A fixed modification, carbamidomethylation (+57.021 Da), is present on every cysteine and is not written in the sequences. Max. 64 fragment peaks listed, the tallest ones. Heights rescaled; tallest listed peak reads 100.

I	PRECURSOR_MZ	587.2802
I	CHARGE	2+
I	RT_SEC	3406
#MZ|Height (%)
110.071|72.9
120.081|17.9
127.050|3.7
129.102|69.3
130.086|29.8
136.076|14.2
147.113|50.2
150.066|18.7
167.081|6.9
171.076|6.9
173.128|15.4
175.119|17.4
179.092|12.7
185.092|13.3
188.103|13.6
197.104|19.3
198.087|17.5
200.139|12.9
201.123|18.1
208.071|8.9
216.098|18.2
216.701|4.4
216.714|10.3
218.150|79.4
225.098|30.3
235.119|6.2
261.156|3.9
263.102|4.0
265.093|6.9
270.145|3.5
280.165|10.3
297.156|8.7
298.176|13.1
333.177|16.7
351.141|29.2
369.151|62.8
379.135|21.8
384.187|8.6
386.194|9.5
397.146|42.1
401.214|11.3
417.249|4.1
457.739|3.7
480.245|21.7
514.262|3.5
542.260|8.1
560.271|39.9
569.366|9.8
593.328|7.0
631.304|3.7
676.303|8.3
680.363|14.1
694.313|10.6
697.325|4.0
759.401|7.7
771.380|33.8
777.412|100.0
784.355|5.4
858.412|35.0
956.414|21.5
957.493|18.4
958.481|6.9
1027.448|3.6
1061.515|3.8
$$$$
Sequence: GDSHPSIFDAK
Certainty: very high, 99%
Formula: C51H76N14O18 | Calculated mass: 1172.5462 Da | Error: -0.3 ppm | Intensity explained: 69% | Neutral mass: 1172.546 Da
What each peak is: y7 777.412, y2 218.150, imm H 110.071, y1-18 129.102, a4 369.151, y1 147.113, b4 397.146, int PSIFD 560.271, int SH 225.098, y1-17 130.086, b4-18 379.135, y4 480.245, b9 956.414, int SH-28 197.104, y2-17 201.123, imm F 120.081, y3 333.177, y6 680.363, int PS 185.092, int PSI 298.176, y2-18 200.139, b7 694.313, int PSI-18 280.165, b7-18 676.303, y7-18 759.401, y5 593.328, int PS-18 167.081, int HP 235.119, int FD 263.102, int PSIFDA 631.304, y8^2+ 457.739, b10 1027.448

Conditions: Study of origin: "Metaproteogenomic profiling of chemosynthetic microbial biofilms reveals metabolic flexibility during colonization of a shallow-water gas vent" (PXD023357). Sample details: organism: microbial mat metagenome (Epsilon- and Gammaproteobacteria); material: filamentous microbial biofilm; setting: shallow-water marine gas vent, about 3 m depth; extract: total protein, Laemmli buffer and urea, in-gel trypsin digest; method: label-free nanoLC-MS/MS, C18, Q Exactive HF, data-dependent acquisition. Protease used: trypsin.